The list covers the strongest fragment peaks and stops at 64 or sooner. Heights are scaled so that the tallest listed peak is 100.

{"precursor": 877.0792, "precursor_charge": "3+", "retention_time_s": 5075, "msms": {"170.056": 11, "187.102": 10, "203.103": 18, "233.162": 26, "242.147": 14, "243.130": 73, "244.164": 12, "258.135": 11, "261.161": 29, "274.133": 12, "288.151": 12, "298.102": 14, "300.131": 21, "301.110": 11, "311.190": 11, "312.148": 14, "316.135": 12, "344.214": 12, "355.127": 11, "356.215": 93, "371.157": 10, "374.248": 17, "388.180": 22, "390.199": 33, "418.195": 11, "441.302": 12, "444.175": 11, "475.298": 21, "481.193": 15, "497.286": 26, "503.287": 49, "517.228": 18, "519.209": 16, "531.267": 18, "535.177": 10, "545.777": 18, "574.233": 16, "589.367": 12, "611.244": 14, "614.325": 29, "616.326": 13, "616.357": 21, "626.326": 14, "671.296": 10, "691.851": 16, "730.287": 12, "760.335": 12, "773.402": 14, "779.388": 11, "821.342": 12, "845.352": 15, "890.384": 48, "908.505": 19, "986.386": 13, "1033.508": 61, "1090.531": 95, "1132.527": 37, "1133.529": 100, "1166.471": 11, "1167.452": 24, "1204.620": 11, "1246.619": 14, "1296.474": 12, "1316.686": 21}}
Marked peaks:
497.286	y4
626.326	y5
773.402	y6
1033.508	y8
1090.531	y9
545.777	y9 2+
1316.686	y11
203.103	b2
388.180	b4
517.228	b5
760.335	b7
1166.471	b10
371.157	b4-NH3
986.386	b9-NH3
Peptide: TTANEWGENYFLIGPYFEHNVK
Confidence: 99%
PTMs: none
Molecular formula: C123H169N29O36
Calculated mass: 2628.2285 Da
Share of listed intensity explained: 25%
Bonds covered: 11 of 21
Protein match: Glycogen [starch] synthase, liver (Gys2, P17625)
Observed mass: 2628.216 Da
Stretches of unproven order: A3-N4, W6-G7, E8-Y10, P15-Y16, H19-K22

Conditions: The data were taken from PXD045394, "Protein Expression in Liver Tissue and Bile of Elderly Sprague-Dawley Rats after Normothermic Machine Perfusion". Sample species: Rattus norvegicus. Sample conditions: strain: Sprague-Dawley; material: liver tissue. enzyme=trypsin. Acquisition was done on impact II.